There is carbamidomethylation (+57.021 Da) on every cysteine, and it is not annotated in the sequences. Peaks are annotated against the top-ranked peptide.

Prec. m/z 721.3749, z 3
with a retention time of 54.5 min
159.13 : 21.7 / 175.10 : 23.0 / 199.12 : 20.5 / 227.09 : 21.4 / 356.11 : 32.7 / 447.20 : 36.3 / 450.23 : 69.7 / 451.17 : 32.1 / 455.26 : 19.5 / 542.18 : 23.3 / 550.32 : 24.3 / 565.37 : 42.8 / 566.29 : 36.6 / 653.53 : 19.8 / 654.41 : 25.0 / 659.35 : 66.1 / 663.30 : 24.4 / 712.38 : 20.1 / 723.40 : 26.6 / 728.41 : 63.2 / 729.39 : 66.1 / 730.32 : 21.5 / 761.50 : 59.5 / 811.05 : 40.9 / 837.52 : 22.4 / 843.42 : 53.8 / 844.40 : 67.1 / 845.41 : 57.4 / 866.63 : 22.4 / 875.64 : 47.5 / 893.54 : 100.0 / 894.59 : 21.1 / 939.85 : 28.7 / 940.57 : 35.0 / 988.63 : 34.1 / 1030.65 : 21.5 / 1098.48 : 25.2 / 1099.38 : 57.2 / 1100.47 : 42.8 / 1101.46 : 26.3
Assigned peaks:
893.54: y8
659.35: y17+++
761.50: y13++
875.64: y15++
811.05: y14++
988.63: y17++
939.85: y16++
654.41: y11++
542.18: b5
837.52: b8-H2O
866.63: y15-H2O++
159.13: a2
1030.65: y9
894.59: y8 isotope
712.38: b13++
Leading candidate: VSPEEVTIYNHPGIQAELR(+10) (prob. 0.99)
Modifications: a heavy SILAC label on R19
Chemical formula: C89[13C]6H150N22[15N]4O31
Calculated monoisotopic mass: 2161.1043 Da
Share of listed intensity explained: 37%
Cleavages seen: 9 of 18
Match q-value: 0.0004
Taxon: Homo sapiens

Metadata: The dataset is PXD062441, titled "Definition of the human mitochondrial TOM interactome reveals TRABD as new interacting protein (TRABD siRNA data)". The analysed material came from Homo sapiens. Conditions of this sample: strain: HEK293 Flp-In T-REx; material: whole cell lysate; medium: SILAC DMEM high glucose with 10% dialyzed FBS; time: 72 h after siRNA transfection; silac mix: TRABD siRNA versus non-targeting siRNA. The protease here was trypsin. MS2 spectra: HCD, acquired on Orbitrap Ascend. Fragment m/z values are accurate only to about 0.5.